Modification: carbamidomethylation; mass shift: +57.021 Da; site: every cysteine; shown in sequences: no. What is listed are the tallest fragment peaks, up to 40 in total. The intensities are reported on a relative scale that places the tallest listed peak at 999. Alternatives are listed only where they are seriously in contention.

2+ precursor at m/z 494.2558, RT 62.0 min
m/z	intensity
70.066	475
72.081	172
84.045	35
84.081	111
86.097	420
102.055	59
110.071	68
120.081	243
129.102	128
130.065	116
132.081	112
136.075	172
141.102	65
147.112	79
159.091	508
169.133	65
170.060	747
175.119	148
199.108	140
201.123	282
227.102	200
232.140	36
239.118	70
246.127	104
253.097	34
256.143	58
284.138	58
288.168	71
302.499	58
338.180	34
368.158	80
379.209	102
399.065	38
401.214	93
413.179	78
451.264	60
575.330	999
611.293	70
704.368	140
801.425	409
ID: WPEPVFGR
Confidence in the match: 99%
Modifications: none
Elemental formula: C48H66N12O11
Theoretical neutral mass: 986.4974 Da
Error: -0.4 ppm
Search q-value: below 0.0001
Source protein: Mannan-binding lectin serine protease 2 (MASP2, O00187)
Residues: 22-29
Protein's organism: Homo sapiens
Peak labels: y5 = 575.330; imm(W) = 159.091; imm(P) = 70.066; y7 = 801.425; imm(F) = 120.081; int. PE = 227.102; imm(V) = 72.081; y1 = 175.119; int. PE-CO = 199.108; y6 = 704.368; y3 = 379.209; y7(2+) = 401.214; b3 = 413.179; y5(2+) = 288.168; imm(E) = 102.055; a2 = 256.143; b2 = 284.138; y2 = 232.140; imm(E-H2O) = 84.045

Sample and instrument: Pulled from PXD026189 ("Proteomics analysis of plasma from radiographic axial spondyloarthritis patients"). Sample from Homo sapiens. Conditions of this sample: material: depleted plasma; treatment: adalimumab; clinical group: axial spondyloarthritis, non-responder. The peptides come from proteins digested with trypsin. Instrument: Q Exactive HF.